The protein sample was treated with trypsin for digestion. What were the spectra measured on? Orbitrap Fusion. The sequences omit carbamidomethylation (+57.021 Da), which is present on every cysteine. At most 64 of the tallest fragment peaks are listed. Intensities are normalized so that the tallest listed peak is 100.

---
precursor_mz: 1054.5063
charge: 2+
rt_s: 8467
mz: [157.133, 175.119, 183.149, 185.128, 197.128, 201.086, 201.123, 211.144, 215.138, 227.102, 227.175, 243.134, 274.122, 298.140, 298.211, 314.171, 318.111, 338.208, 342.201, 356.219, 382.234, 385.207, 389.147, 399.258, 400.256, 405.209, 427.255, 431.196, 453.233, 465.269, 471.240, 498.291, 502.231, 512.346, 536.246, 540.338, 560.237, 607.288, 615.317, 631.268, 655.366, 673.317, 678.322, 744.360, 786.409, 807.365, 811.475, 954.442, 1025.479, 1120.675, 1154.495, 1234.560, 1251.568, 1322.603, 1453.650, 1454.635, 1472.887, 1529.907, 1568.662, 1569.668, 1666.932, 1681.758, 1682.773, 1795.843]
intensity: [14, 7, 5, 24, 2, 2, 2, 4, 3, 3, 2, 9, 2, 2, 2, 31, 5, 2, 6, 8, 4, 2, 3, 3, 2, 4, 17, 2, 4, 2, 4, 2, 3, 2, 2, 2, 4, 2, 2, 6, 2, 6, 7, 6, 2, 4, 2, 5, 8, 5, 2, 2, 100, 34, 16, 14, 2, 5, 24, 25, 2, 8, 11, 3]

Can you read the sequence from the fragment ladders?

Precursor (2+) at m/z 1054.5063: neutral mass 2106.998 Da.

For the y series, read from the C-terminus and start from water plus a proton (19.018):
y1 175.119: +156.101 = R
y3 405.209: +230.090 = perhaps E + T, or M + V (order unknown)
y4 536.246: +131.037 = M
y5 607.288: +71.042 = A
y6 678.322: +71.034 = A
y7 807.365: +129.043 = E
y8 954.442: +147.077 = F
y9 1025.479: +71.037 = A
y11 1251.568: +226.089 = perhaps E + P (order unknown)
y12 1322.603: +71.035 = A
y13 1453.650: +131.047 = M
y14 1568.662: +115.012 = D
y15 1681.758: +113.096 = L/I
From: last y ion; to: whole peptide (MH+); difference: 426.25 = a gap, not read here

b ladder, starting at 1.007 for a proton, read from the N-terminus:
b2 185.128: +184.121 = perhaps A + L/I (order unknown)
b3 314.171: +129.043 = E
b4 427.255: +113.084 = L/I
b5 540.338: +113.083 = L/I
b6 655.366: +115.028 = D
b7 786.409: +131.043 = M

That gives <184.121>ELLDMA<226.089>AFEAAM<230.090>R; these steps do not settle the rest. L is written for L/I.

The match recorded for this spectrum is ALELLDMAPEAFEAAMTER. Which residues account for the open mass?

- AL: calculated 184.121, observed 184.121
- PE: calculated 226.095, observed 226.089
- TE: calculated 230.090, observed 230.090
The whole peptide comes to 2106.997 Da, against 2106.998 measured.

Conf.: near certain
Fragment assignments: [(157.133, "a2"), (175.119, "y1"), (185.128, "b2"), (201.086, "EA internal"), (215.138, "LE-CO internal"), (227.102, "PE internal"), (227.175, "LL internal"), (243.134, "LE internal"), (274.122, "AAM internal"), (298.140, "APE internal"), (314.171, "b3"), (318.111, "DMA internal"), (338.208, "LEL-H2O internal"), (342.201, "LLD internal"), (356.219, "LEL internal"), (399.258, "a4"), (405.209, "y3"), (427.255, "b4"), (431.196, "LDMA internal"), (512.346, "a5"), (536.246, "y4"), (540.338, "b5"), (607.288, "y5"), (655.366, "b6"), (678.322, "y6"), (786.409, "b7"), (807.365, "y7"), (954.442, "y8"), (1025.479, "y9"), (1251.568, "y11"), (1322.603, "y12"), (1453.650, "y13"), (1568.662, "y14"), (1569.668, "y14+i"), (1681.758, "y15"), (1682.773, "y15+i")]